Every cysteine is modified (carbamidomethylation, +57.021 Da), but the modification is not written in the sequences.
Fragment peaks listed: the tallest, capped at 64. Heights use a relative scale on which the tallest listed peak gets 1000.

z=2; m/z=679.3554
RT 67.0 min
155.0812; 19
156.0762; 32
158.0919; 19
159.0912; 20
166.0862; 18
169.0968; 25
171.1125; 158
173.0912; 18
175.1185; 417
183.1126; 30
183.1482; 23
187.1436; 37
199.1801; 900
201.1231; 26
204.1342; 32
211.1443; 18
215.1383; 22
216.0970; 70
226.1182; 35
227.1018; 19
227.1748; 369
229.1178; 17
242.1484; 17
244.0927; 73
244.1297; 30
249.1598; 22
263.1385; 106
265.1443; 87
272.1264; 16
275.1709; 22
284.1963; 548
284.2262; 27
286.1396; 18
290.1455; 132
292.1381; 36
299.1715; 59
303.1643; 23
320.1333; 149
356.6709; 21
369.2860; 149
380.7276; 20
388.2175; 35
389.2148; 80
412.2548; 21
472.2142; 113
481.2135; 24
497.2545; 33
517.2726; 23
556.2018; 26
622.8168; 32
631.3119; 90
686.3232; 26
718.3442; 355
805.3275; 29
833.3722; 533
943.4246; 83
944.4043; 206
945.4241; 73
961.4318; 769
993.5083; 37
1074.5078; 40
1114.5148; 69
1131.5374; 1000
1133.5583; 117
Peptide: LIGIQDSNQVDR - 99%
Modifications: none
Formula: C56H96N18O21
Calculated mass: 1356.6997 Da
Mass error: -2.6 ppm
From protein: Transcriptional regulator, LysR family (SPOA0387, Q5LKJ4)
Protein's organism: Ruegeria pomeroyi
Residues the ladder does not order: none
Peaks accounted for: y1 at 175.12, y2 at 290.15, y3 at 389.21, y4 at 517.27, y5 at 631.31, y6 at 718.34, y7 at 833.37, y8 at 961.43, y9 at 1074.51, y10 at 1131.54, y11(2+) at 622.82, b2 at 227.17, b3 at 284.20, y1-NH3 at 158.09, y8-H2O at 943.42, y8-NH3 at 944.40, y8-H2O(2+) at 472.21, y10-NH3 at 1114.51, a2 at 199.18, internal IG at 171.11, internal QD-CO at 216.10, internal IQ at 242.15, internal QD at 244.09, internal GIQ at 299.17, internal IGIQ at 412.25

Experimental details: The study's record names Alteromonas macleodii and Ruegeria pomeroyi DSS-3. Recorded for this sample: strain: DSS-3; material: cells; medium: acetate. The sample was digested using trypsin. Mass spectrometer: Orbitrap Fusion.